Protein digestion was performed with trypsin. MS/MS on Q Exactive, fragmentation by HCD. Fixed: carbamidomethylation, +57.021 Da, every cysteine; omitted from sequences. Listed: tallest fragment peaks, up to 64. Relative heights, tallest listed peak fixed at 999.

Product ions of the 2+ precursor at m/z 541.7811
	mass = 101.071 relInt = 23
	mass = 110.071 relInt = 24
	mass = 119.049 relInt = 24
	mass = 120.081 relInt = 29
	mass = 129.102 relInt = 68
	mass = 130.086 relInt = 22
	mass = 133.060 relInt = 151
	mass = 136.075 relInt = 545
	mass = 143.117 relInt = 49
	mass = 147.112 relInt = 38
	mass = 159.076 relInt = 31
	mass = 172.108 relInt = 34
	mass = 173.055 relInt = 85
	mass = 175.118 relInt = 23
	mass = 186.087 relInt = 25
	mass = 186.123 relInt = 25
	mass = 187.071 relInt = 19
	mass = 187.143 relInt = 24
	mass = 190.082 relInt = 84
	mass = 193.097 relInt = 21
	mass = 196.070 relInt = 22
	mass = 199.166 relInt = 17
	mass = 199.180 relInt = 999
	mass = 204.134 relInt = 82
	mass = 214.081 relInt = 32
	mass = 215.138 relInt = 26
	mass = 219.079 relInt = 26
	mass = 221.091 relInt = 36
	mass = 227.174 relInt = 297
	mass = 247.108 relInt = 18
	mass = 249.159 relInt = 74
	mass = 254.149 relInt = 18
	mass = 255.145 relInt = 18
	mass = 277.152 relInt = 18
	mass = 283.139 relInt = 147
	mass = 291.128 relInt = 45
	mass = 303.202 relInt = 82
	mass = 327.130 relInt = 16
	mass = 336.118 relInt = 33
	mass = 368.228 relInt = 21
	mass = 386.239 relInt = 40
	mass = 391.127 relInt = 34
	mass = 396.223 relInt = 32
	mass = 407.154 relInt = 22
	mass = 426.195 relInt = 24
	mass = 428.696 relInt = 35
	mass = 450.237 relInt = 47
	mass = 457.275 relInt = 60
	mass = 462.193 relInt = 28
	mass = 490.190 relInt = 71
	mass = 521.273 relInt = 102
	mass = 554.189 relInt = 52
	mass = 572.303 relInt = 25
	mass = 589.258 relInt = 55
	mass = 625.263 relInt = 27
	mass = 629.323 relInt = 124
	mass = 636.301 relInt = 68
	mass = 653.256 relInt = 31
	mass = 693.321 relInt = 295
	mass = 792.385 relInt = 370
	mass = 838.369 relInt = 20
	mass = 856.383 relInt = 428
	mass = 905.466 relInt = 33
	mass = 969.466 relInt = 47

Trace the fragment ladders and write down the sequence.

For precursor m/z 541.7811 and charge 2+: neutral mass 1081.548 Da.

y series (read from the C-terminus; start 19.018, water plus a proton):
y1 147.112: +128.094 = K
y2 204.134: +57.022 = G
y3 303.202: +99.068 = V
y4 450.237: +147.035 = M(+15.99)
y5 521.273: +71.036 = A
y6 636.301: +115.028 = D
y7 693.321: +57.020 = G
y8 856.383: +163.062 = Y
y9 969.466: +113.083 = L/I
MH+ - last y ion: 113.09 = L/I

The peptide comes out as LLYGDAM(ox)VGK, calculated mass 1081.548 Da. The steps do not tell L from I, so the letters chosen there are not shown by the ladders.

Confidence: 0.99
Fragment assignments:
147.112,y1+
204.134,y2+
303.202,y3+
450.237,y4+
521.273,y5+
636.301,y6+
693.321,y7+
856.383,y8+
428.696,y8++
969.466,y9+
227.174,b2+
129.102,y1-H2O+
130.086,y1-NH3+
186.123,y2-H2O+
386.239,y4-CH4SO+
457.275,y5-CH4SO+
572.303,y6-CH4SO+
629.323,y7-CH4SO+
792.385,y8-CH4SO+
838.369,y8-H2O+
905.466,y9-CH4SO+
199.180,a2+
159.076,internal DA-CO
173.055,internal GD
187.071,internal DA
193.097,internal YG-CO
219.079,internal AM(ox)
221.091,internal YG
247.108,internal M(ox)V
249.159,internal LY-CO
277.152,internal LY
336.118,internal YGD
391.127,internal GDAM(ox)
407.154,internal YGDA
136.075,imm Y